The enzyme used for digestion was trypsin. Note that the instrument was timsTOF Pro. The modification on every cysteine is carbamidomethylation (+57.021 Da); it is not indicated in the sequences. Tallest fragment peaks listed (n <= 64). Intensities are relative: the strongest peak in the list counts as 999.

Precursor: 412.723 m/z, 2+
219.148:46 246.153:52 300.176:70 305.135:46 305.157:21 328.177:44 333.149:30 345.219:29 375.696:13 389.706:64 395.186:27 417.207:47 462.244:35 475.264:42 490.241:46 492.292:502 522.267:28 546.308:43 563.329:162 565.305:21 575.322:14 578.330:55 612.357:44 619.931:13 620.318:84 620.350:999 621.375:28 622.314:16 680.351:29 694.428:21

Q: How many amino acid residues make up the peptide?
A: The peptide is 8 residues long.

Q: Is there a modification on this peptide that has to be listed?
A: No, none to report.

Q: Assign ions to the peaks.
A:
* 246.153 = y2
* 345.219 = y3
* 492.292 = y4
* 563.329 = y5
* 620.350 = y6
* 333.149 = b4
* 475.264 = y4-NH3
* 546.308 = y5-NH3
* 375.696 = y7-NH3++
* 305.157 = a4

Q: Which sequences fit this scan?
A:
- GFGAFVAR, probability 99%

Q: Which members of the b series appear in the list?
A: b4.